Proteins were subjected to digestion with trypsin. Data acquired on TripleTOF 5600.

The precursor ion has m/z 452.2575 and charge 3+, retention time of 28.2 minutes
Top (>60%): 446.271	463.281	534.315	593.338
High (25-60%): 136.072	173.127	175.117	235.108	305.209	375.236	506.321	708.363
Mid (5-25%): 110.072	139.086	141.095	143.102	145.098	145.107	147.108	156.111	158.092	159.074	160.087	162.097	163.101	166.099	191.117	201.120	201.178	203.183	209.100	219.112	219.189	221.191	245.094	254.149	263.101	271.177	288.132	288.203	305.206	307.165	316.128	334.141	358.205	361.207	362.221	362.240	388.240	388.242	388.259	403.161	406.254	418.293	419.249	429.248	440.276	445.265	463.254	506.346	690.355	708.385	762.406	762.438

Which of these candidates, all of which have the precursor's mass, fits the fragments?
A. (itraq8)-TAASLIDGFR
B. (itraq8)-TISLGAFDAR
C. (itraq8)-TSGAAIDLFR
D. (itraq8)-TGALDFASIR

The answer is D, (itraq8)-TGALDFASIR. Compare the matched b and y ions: 2 for A, 2 for B, 2 for C and 10 for D.

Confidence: 99%
Fragment assignments:
| m/z | ion |
|---|---|
| 158.092 | y1-NH3 |
| 159.074 | internal-AS |
| 173.127 | internal-SI-CO |
| 175.117 | y1 |
| 191.117 | internal-FA-CO |
| 201.120 | internal-SI |
| 219.112 | internal-FA |
| 235.108 | internal-DF-CO |
| 263.101 | internal-DF |
| 271.177 | y2-NH3 |
| 288.203 | y2 |
| 305.209 | tag ion |
| 334.141 | internal-DFA |
| 358.205 | y3-NH3 |
| 375.236 | y3 |
| 406.254 | b1 |
| 429.248 | y4-NH3 |
| 445.265 | b2-H2O |
| 446.271 | y4 |
| 463.281 | b2 |
| 506.321 | a3 |
| 534.315 | b3 |
| 593.338 | y5 |
| 690.355 | y6-H2O |
| 708.363 | y6 |
| 762.438 | b5 |